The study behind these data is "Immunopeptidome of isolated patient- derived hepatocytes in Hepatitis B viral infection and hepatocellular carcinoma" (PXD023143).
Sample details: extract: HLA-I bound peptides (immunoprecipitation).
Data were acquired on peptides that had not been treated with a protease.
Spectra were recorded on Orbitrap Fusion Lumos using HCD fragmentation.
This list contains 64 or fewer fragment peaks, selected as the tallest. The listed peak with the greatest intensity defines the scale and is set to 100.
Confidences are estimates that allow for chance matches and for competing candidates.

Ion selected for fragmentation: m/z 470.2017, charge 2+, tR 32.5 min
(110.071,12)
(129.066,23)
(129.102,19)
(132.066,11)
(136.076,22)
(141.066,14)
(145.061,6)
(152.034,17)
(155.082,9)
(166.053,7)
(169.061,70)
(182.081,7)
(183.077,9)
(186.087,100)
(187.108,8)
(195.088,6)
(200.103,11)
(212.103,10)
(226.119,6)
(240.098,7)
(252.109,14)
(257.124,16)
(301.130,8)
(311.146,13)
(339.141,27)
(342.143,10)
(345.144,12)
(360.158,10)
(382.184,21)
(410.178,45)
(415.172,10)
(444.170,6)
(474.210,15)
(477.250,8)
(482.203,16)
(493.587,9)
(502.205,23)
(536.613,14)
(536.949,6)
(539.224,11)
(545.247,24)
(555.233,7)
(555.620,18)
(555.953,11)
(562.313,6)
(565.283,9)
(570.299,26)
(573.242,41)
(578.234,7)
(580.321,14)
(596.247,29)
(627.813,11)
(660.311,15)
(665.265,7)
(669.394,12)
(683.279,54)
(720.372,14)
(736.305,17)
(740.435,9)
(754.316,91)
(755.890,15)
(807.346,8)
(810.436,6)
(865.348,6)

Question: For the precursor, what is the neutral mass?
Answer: 938.389 Da, i.e. (m/z − 1.00728) × 2.

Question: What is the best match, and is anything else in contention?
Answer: GQASGGHYY
Confidence in the match: high, 99%
Other possibilities: -

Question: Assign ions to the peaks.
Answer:
182.081	y1+
345.144	y2+
482.203	y3+
539.224	y4+
596.247	y5+
683.279	y6+
342.143	y6++
754.316	y7+
186.087	b2+
257.124	b3+
665.265	y6-H2O+
736.305	y7-H2O+
865.348	y8-NH3+
169.061	b2-NH3+
240.098	b3-NH3+
578.234	b7-NH3+
145.061	int(SG)
195.088	int(GH)
200.103	int(QA)
252.109	int(GGH)
301.130	int(HY)
339.141	int(SGGH)
415.172	int(GGHY)
110.071	imm H
136.076	imm Y

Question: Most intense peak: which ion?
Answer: The signal at m/z 186.087 corresponds to b2+, namely the first 2 residues (GQ), charge 1+.